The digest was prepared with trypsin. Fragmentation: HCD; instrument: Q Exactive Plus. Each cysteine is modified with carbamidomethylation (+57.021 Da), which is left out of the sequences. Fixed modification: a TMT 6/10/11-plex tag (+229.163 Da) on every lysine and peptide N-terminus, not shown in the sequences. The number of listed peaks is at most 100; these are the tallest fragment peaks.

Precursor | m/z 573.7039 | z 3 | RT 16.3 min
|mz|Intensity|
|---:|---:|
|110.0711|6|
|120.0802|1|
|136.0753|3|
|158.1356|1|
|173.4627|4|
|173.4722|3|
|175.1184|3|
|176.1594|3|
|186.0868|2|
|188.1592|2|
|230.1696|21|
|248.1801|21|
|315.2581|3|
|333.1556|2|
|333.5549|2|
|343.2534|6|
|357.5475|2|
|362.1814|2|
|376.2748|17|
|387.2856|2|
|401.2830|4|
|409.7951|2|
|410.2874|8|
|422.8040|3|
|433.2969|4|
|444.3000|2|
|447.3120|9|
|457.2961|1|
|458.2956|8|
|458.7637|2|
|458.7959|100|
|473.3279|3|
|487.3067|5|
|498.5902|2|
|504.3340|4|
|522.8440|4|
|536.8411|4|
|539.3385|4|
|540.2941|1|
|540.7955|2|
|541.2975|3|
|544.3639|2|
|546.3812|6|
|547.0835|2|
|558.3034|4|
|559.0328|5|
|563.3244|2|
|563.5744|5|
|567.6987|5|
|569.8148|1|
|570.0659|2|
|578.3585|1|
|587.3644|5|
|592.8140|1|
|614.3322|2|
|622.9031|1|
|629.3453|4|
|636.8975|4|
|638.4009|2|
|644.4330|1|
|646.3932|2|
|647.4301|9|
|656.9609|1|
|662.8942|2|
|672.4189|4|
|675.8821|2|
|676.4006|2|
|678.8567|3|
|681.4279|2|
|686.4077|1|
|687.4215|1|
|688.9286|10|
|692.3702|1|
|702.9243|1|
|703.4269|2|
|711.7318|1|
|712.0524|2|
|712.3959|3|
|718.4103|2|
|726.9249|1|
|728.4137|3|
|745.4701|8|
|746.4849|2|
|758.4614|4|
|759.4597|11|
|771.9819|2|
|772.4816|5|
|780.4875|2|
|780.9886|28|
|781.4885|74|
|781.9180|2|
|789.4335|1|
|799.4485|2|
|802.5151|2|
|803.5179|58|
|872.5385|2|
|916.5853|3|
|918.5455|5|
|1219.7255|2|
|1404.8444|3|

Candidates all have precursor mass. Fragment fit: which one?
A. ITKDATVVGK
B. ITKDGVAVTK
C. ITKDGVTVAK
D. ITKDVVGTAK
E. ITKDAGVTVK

Select C (ITKDGVTVAK). Matched b and y ions stand at 12 for A, 15 for B, 18 for C, 13 for D and 11 for E.

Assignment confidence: 99%
Fragment matches: 230.1696 is whole tag, 315.2581 is a1, 343.2534 is b1, 376.2748 is y1, 401.2830 is b3++, 444.3000 is b2, 447.3120 is y2, 458.7959 is b4++, 487.3067 is b5++, 536.8411 is b6++, 546.3812 is y3, 567.6987 is parent-H2O+++, 578.3585 is b7-H2O++, 587.3644 is b7++, 636.8975 is b8++, 638.4009 is y8++, 647.4301 is y4, 672.4189 is b9++, 688.9286 is y9++, 803.5179 is y6, 916.5853 is b4, 918.5455 is y7